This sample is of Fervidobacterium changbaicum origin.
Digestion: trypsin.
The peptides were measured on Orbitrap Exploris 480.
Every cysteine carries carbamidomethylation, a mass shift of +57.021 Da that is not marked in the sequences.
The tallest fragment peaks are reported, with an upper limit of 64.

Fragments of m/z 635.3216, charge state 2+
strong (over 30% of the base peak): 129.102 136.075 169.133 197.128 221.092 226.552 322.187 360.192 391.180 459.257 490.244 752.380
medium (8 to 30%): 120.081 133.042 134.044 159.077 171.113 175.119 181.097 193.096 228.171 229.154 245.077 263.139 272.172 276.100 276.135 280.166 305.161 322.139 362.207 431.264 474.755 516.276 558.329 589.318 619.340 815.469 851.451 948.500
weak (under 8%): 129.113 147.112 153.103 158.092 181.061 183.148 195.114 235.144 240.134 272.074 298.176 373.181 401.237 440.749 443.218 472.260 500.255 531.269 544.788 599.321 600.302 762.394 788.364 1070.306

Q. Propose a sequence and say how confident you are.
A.
* YGTPVYVVKED, probability 0.99

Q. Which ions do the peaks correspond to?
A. y1 (134.044); y3 (391.180); y4 (490.244); y5 (589.318); y6 (752.380); y7 (851.451); y8 (948.500); y8++ (474.755); b2 (221.092); b3 (322.139); y2-H2O (245.077); y9-H2O++ (516.276); y10-H2O++ (544.788); b5-H2O (500.255); a2 (193.096); internal TPV-H2O (280.166); internal TPV (298.176); internal PVY (360.192); internal VYV (362.207); internal PVYV (459.257); internal PVYVV (558.329); Y immonium (136.075)

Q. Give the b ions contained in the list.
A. b2 and b3.